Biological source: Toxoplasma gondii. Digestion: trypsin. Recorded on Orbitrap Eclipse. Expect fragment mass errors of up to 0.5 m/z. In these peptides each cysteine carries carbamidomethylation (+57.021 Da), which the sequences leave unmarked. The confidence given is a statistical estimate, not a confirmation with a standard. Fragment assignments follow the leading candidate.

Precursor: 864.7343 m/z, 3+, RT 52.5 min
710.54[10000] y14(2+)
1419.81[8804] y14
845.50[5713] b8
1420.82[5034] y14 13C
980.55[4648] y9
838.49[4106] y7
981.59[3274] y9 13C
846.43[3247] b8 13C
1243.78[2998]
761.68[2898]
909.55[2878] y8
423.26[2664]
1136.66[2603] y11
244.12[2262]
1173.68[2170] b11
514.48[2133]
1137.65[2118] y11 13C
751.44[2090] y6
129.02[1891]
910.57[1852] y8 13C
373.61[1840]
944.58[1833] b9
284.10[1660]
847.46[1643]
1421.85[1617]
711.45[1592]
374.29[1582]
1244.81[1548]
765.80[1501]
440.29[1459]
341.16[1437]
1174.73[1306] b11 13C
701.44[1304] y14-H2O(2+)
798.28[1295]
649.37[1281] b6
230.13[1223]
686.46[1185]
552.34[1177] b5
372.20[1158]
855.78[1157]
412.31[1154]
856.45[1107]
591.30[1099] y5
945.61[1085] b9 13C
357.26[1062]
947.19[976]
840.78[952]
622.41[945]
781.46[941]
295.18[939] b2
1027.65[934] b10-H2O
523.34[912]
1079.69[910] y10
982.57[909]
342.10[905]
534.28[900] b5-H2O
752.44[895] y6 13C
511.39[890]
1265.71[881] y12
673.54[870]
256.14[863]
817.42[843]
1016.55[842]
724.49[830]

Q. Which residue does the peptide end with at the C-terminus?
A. Arginine, symbol R.

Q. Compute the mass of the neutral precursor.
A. Result 2591.181 Da; calc: (m/z − 1.00728) × 3.

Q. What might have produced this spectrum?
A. M[Oxidation]M[Oxidation]LSGPPVVTQPGEGVAASCQSNSR
Reliability: confident

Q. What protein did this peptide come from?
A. Transmembrane protein (TGME49_233470, S8F5J5), residues 446 to 470.

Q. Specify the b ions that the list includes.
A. b2, b5, b6, b8, b9 and b11.

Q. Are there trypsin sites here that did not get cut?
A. Missed sites: 0.